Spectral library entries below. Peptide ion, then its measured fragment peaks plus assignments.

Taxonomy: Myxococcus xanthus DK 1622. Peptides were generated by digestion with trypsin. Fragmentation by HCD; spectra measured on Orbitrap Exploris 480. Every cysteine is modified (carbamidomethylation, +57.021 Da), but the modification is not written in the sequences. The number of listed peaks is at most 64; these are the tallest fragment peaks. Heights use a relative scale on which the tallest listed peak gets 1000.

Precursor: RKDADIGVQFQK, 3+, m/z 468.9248
257.1607 Th, 82 (y2-H2O)
257.6591 Th, 85
258.1453 Th, 130 (y2-NH3)
270.6481 Th, 166
275.1722 Th, 104 (y2)
276.1328 Th, 96 (internal-QF)
279.6537 Th, 57
284.6454 Th, 105 (b5-H2O^2+)
285.1545 Th, 150 (internal-GVQ)
293.6511 Th, 589 (b5^2+)
325.1875 Th, 55 (y5^2+)
327.1916 Th, 51
327.6828 Th, 115
336.1955 Th, 918
350.1937 Th, 162 (b6^2+)
364.7057 Th, 150
374.7084 Th, 147
378.7016 Th, 76 (b7^2+)
400.2313 Th, 101 (b3)
404.1957 Th, 60 (internal-QFQ)
414.2412 Th, 232
422.2411 Th, 302 (y3)
428.2391 Th, 94 (b8^2+)
432.2246 Th, 50 (internal-GVQF)
436.7430 Th, 67
442.2566 Th, 63
454.2571 Th, 54
463.2523 Th, 76 (parent-NH3^3+)
463.5854 Th, 93 (parent-NH3^3+ isotope)
471.2668 Th, 146 (b4)
492.2676 Th, 120 (b9^2+)
509.2415 Th, 59
518.2430 Th, 48
520.2698 Th, 56
528.2781 Th, 181
528.7797 Th, 456
532.2871 Th, 133 (y4-H2O)
533.2740 Th, 278 (y4-NH3)
550.2987 Th, 406 (y4)
568.2845 Th, 187 (b5-H2O)
569.2768 Th, 80
571.3175 Th, 50
585.3217 Th, 139
586.2947 Th, 810 (b5)
605.2919 Th, 66
611.3064 Th, 69
619.8335 Th, 132
628.3367 Th, 46
628.8351 Th, 136
630.3485 Th, 63
643.3155 Th, 187
649.3663 Th, 215 (y5)
651.3615 Th, 55
689.3608 Th, 97 (y6-NH3)
699.3779 Th, 119 (b6)
701.3984 Th, 61
706.3882 Th, 1000 (y6)
742.3817 Th, 92
748.4144 Th, 99
756.4000 Th, 327 (b7)
819.4724 Th, 114 (y7)
829.4062 Th, 60
855.4683 Th, 116 (b8)
983.5354 Th, 76 (b9)
Posterior probability: 99%

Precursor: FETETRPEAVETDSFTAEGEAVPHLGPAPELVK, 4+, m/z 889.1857
250.1267 Th, 78
258.1093 Th, 89 (internal-AEG)
261.0901 Th, 65
277.1185 Th, 457 (b2)
362.1375 Th, 65
378.1670 Th, 74 (b3)
387.1499 Th, 78 (internal-AEGE)
415.1463 Th, 65
531.2408 Th, 117
566.7853 Th, 69
579.3376 Th, 487 (y11^2+)
580.7725 Th, 89
581.2825 Th, 65
585.3638 Th, 96 (y5)
628.8721 Th, 66 (y12^2+)
645.3076 Th, 128 (b11^2+)
664.3953 Th, 81 (y13^2+)
695.8264 Th, 76 (b12^2+)
717.3429 Th, 138
744.3371 Th, 87 (b13-H2O^2+)
753.3437 Th, 70 (b13^2+)
753.4914 Th, 75
753.8415 Th, 85 (b13^2+ isotope)
757.4244 Th, 431 (y15^2+)
764.3578 Th, 174 (b6)
787.8527 Th, 183 (b14-H2O^2+)
796.8585 Th, 142 (b14^2+)
810.4767 Th, 302 (y8)
821.9440 Th, 392 (y16^2+)
857.4638 Th, 480 (y17^2+)
861.3861 Th, 77 (b15-H2O^2+)
884.4630 Th, 85
884.9448 Th, 74
907.9880 Th, 679 (y18^2+)
911.9132 Th, 83 (b16-H2O^2+)
912.4189 Th, 103 (b16-H2O^2+ isotope)
920.9176 Th, 70 (b16^2+)
923.5609 Th, 131 (y9)
945.4357 Th, 202
981.5224 Th, 214 (y19^2+)
990.4547 Th, 69 (b8)
1013.4799 Th, 116
1016.5318 Th, 72
1025.0399 Th, 162 (y20^2+)
1061.4806 Th, 210 (b9)
1082.5551 Th, 136 (y21^2+)
1087.5529 Th, 135
1093.2291 Th, 189
1093.5623 Th, 430
1133.0789 Th, 117 (y22^2+)
1133.5734 Th, 206 (y22^2+ isotope)
1157.6689 Th, 1000 (y11)
1160.5531 Th, 342 (b10)
1190.5344 Th, 100 (b22-NH3^2+)
1197.6013 Th, 70 (y23^2+)
1198.5841 Th, 71
1229.5604 Th, 69
1256.7404 Th, 68 (y12)
1289.6034 Th, 268 (b11)
1391.6494 Th, 64
1505.6804 Th, 118 (b13)
1575.6927 Th, 67 (b14-NH3)
1592.7107 Th, 104 (b14)
1593.6915 Th, 65
Posterior probability: 99%

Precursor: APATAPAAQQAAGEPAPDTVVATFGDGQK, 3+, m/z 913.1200
252.1346 Th, 85
258.1093 Th, 113 (internal-AGE)
284.1248 Th, 73 (internal-GEP)
296.1237 Th, 170 (internal-PDT-H2O)
314.1340 Th, 204 (internal-PDT)
315.1312 Th, 108
323.1728 Th, 71 (b4-H2O)
332.1933 Th, 161 (y3)
341.1826 Th, 119 (b4)
368.1928 Th, 65 (internal-PAAQ)
381.1748 Th, 80 (internal-PAPD)
385.2144 Th, 78
390.2052 Th, 156
394.2102 Th, 86 (b5-H2O)
395.1937 Th, 133 (internal-EPAP)
398.7161 Th, 86
412.2201 Th, 245 (b5)
413.2050 Th, 202 (internal-PDTV)
414.2012 Th, 116
454.2357 Th, 447
464.2128 Th, 78
481.2430 Th, 78
489.7540 Th, 716
496.2508 Th, 85 (internal-PAAQQ)
504.2411 Th, 216 (y5)
512.2717 Th, 117 (internal-PDTVV)
525.2714 Th, 208
553.7839 Th, 135
563.2839 Th, 76
567.2902 Th, 113 (internal-PAAQQA)
580.3087 Th, 170 (b7)
581.2992 Th, 101
583.3058 Th, 90 (internal-PDTVVA)
638.3246 Th, 146
651.3224 Th, 311
652.3372 Th, 98
658.8282 Th, 167 (y13-H2O^2+)
667.8334 Th, 699 (y13^2+)
680.3638 Th, 74
751.8792 Th, 527 (y15^2+)
752.3677 Th, 735
753.3594 Th, 169
779.4041 Th, 194 (b9)
823.3951 Th, 666 (y8)
895.4259 Th, 122
907.4637 Th, 277 (b10)
908.4561 Th, 99
922.4638 Th, 773 (y9)
978.5005 Th, 274 (b11)
1021.5326 Th, 170 (y10)
1049.5409 Th, 247 (b12)
1050.5297 Th, 132
1106.5505 Th, 110 (b13)
1122.5795 Th, 180 (y11)
1164.5706 Th, 68
1217.5979 Th, 114 (b14-H2O)
1235.6022 Th, 742 (b14)
1299.6003 Th, 125
1316.6548 Th, 91 (y13-H2O)
1334.6594 Th, 1000 (y13)
1403.6924 Th, 362 (b16)
1412.6953 Th, 74
1502.7485 Th, 933 (y15)
1688.8068 Th, 95 (y17)
Posterior probability: 99%

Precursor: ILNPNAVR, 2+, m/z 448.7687
253.0931 Th, 71
278.6638 Th, 164 (y5^2+)
288.2040 Th, 28
297.6535 Th, 26
301.1878 Th, 86
304.1631 Th, 39
310.1140 Th, 26
316.2015 Th, 31
318.6588 Th, 126
319.1650 Th, 31
325.7041 Th, 28
327.1767 Th, 30
334.7085 Th, 117
335.1700 Th, 33
335.6831 Th, 59 (y6^2+)
336.1312 Th, 45
341.2204 Th, 52 (b3)
343.0170 Th, 44
344.0174 Th, 76
348.1661 Th, 40
355.1996 Th, 31
360.0298 Th, 36
361.0269 Th, 70
362.0273 Th, 121
363.0259 Th, 39
366.1788 Th, 44
410.1782 Th, 53
421.1492 Th, 34
430.2306 Th, 55
430.7413 Th, 40
431.2019 Th, 41
438.1734 Th, 421
439.7595 Th, 166 (parent-H2O^2+)
442.2402 Th, 30 (y4-NH3)
443.2147 Th, 29
459.2675 Th, 43 (y4)
468.2757 Th, 26
485.2764 Th, 43
486.2788 Th, 54
487.2755 Th, 46
507.3304 Th, 47
517.3102 Th, 37
531.3527 Th, 51
539.2941 Th, 36 (y5-NH3)
556.3206 Th, 808 (y5)
558.3130 Th, 31
562.3006 Th, 32
580.3069 Th, 29
604.3413 Th, 52
617.3311 Th, 241
631.4014 Th, 60
634.3123 Th, 35
643.3568 Th, 37
653.3414 Th, 39 (y6-NH3)
661.3637 Th, 352
668.4086 Th, 55
669.3412 Th, 35
670.3632 Th, 1000 (y6)
681.3295 Th, 55
783.4478 Th, 185 (y7)
791.3596 Th, 54
794.4135 Th, 76
808.4402 Th, 51
859.4487 Th, 35
Posterior probability: 99%